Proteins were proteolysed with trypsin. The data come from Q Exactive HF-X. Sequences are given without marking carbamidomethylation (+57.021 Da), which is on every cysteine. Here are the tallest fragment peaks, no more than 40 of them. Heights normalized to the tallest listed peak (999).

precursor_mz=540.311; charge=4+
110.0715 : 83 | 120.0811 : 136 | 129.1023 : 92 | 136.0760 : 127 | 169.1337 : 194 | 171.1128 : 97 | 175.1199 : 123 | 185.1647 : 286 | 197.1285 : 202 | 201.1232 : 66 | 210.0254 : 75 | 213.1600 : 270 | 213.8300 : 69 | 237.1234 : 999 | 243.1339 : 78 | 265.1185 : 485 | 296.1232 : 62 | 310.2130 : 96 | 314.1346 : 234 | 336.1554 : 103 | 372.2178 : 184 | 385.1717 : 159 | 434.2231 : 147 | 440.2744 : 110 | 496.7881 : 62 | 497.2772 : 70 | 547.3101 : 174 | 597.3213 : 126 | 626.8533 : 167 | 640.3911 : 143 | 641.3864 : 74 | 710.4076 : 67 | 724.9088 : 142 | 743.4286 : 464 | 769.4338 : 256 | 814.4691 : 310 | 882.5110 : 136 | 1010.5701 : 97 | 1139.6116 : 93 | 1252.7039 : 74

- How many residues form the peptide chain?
  A total of 19 residues.

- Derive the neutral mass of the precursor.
  2157.215 Da, calculated as (m/z − 1.00728) × 4.

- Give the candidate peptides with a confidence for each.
  IVIPTDAPVLEQIESLHKR
P(correct): 99%

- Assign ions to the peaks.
  175.1199 y1; 440.2744 y3; 640.3911 y5; 769.4338 y6; 882.5110 y7; 1010.5701 y8; 1139.6116 y9; 1252.7039 y10; 626.8533 y10 2+; 724.9088 y12 2+; 213.1600 b2; 710.4076 b7; 496.7881 y8-H2O 2+; 497.2772 y8-NH3 2+; 185.1647 a2; 296.1232 internal PTD-H2O; 310.2130 internal VIP; 314.1346 internal PTD; 385.1717 internal PTDA; 110.0715 imm(H)